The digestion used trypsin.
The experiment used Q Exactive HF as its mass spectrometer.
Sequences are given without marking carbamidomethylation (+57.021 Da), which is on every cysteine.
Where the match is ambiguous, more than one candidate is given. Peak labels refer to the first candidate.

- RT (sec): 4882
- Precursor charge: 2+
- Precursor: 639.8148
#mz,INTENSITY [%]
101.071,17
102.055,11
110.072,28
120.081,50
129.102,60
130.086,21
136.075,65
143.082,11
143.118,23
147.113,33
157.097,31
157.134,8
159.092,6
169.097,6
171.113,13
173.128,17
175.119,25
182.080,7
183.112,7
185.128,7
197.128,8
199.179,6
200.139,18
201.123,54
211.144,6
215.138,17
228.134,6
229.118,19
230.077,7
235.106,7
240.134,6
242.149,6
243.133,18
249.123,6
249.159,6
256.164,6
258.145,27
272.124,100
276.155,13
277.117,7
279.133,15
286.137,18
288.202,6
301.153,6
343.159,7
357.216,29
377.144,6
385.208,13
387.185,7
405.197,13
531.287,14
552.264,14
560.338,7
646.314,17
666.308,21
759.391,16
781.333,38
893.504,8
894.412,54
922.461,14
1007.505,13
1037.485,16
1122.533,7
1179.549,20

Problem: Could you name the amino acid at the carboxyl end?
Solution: K (lysine).

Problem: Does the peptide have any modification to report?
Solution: No, there is none to report.

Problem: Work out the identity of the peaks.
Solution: 147.113 y1 | 276.155 y2 | 405.197 y3 | 552.264 y4 | 666.308 y5 | 781.333 y6 | 894.412 y7 | 1007.505 y8 | 1122.533 y9 | 1179.549 y10 | 157.097 b2 | 272.124 b3 | 385.208 b4 | 130.086 y1-NH3 | 258.145 y2-H2O | 387.185 y3-H2O | 129.102 a2 | 357.216 a4 | 201.123 internal DI-CO | 229.118 internal DI | 230.077 internal DN | 249.123 internal FE-CO | 277.117 internal FE | 286.137 internal GDI | 343.159 internal LDN | 377.144 internal DNF | 102.055 Imm-E | 120.081 Imm-F

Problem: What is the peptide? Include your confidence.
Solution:
  VGDILDNFEEK, high

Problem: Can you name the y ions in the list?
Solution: y1, y2, y3, y4, y5, y6, y7, y8, y9 and y10.

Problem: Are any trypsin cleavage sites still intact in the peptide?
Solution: The peptide contains none.

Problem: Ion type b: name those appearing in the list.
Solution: b2, b3 and b4.